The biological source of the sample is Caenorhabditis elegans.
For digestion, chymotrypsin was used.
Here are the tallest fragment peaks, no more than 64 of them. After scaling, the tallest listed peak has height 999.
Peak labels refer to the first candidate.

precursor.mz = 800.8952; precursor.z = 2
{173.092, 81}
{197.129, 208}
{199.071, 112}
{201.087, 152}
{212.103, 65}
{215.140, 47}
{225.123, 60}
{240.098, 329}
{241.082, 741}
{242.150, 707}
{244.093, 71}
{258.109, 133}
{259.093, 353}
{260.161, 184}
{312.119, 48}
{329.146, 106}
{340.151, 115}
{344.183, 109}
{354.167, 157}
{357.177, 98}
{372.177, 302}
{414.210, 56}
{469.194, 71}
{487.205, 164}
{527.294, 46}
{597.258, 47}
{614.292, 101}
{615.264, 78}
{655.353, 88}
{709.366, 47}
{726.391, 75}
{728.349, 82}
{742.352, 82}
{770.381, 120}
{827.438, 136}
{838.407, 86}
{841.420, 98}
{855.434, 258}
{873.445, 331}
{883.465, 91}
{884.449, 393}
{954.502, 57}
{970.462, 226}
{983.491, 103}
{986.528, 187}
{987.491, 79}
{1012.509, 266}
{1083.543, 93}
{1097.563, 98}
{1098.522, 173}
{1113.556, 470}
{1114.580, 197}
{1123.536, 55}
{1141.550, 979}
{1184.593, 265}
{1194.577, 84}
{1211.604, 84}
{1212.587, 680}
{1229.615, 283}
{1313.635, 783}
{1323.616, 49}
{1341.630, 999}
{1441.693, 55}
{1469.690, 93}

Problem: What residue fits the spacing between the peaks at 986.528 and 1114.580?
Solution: The interval measures 128.052 and matches glutamine (Q), residue mass 128.059.

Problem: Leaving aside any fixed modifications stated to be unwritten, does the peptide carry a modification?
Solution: Yes. The peptide carries the following: acetylation on the N-terminus.

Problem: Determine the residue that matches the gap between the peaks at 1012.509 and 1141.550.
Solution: The match is glutamate (E): gap 129.041, residue mass 129.043.

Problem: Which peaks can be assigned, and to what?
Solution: 173.092 (int EA-CO), 201.087 (int EA), 240.098 (int QE-H2O), 241.082 (b(2)-H2O), 242.150 (y(2)-H2O), 244.093 (int DQ), 258.109 (int QE), 259.093 (b(2)), 260.161 (y(2)), 329.146 (int QEA), 344.183 (a(3)), 354.167 (b(3)-H2O), 357.177 (int LDQ), 372.177 (b(3)), 414.210 (int RQE), 469.194 (b(4)-H2O), 487.205 (b(4)), 527.294 (int LRQE), 597.258 (b(5)-H2O), 615.264 (b(5)), 728.349 (b(6)), 855.434 (y(7)-H2O), 873.445 (y(7)), 884.449 (b(7)), 986.528 (y(8)), 1012.509 (b(8)), 1097.563 (y(9)-NH3), 1113.556 (a(9)), 1114.580 (y(9)), 1123.536 (b(9)-H2O), 1141.550 (b(9)), 1184.593 (a(10)), 1194.577 (b(10)-H2O), 1211.604 (y(10)-H2O), 1212.587 (b(10)), 1229.615 (y(10)), 1313.635 (a(11)), 1323.616 (b(11)-H2O), 1341.630 (b(11)), 1441.693 (a(12)), 1469.690 (b(12))

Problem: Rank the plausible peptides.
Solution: (+42.01)-SELDQLRQEAEQL (99%)

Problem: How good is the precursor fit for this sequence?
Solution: The theoretical m/z is 800.8943, which gives an error of +1.1 ppm.